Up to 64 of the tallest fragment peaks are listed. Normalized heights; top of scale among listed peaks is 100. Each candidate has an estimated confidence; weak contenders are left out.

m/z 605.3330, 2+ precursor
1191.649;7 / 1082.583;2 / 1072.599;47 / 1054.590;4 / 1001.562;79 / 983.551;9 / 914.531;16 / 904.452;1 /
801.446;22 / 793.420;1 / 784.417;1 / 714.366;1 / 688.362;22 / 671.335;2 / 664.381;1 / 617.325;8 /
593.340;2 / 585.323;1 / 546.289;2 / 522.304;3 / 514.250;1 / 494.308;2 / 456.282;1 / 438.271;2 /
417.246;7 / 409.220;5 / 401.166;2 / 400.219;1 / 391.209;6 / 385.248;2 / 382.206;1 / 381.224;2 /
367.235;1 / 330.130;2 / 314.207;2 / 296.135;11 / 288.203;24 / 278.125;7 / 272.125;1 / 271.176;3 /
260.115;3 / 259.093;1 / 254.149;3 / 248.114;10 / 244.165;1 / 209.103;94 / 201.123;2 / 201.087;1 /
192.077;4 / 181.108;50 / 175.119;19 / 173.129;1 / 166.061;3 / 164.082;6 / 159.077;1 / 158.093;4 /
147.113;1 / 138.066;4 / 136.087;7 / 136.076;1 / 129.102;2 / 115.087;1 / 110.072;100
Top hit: HASLLAAEELR (near certain)
Formula: C52H88N16O17; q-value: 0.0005; Order not shown by the fragments: none
Fragment ions: immonium H (110.07), y_1-17 (158.09), int AS (159.08), int SL-28 (173.13), y_1 (175.12), a_2 (181.11), int AE (201.09), int SL (201.12), b_2 (209.10), int EE (259.09), y_2-17 (271.18), int AAE (272.13), b_3-18 (278.13), y_2 (288.20), b_3 (296.14), int SLL (314.21), int AEE (330.13), a_4 (381.22), b_4-18 (391.21), y_3-17 (400.22), int AAEE (401.17), b_4 (409.22), y_3 (417.25), a_5 (494.31), b_5 (522.30), y_4 (546.29), b_6 (593.34), y_5 (617.33), b_7 (664.38), y_6-17 (671.34), y_6 (688.36), y_7-17 (784.42), b_8 (793.42), y_7 (801.45), b_9-18 (904.45), y_8 (914.53), y_9-18 (983.55), y_9 (1001.56), y_10-18 (1054.59), y_10 (1072.60)

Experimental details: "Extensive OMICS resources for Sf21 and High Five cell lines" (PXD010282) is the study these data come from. Organisms in this study: Spodoptera frugiperda and Trichoplusia ni. Experimental condition: strain: Sf21; material: cells; extract: tryptic peptides, high pH reversed-phase prefractionated; method: MaxQuant Andromeda peak list, HCD FTMS. The peptides result from digestion with trypsin. The peak lists were processed by MaxQuant, which moves fragments of known charge to their 1+ m/z.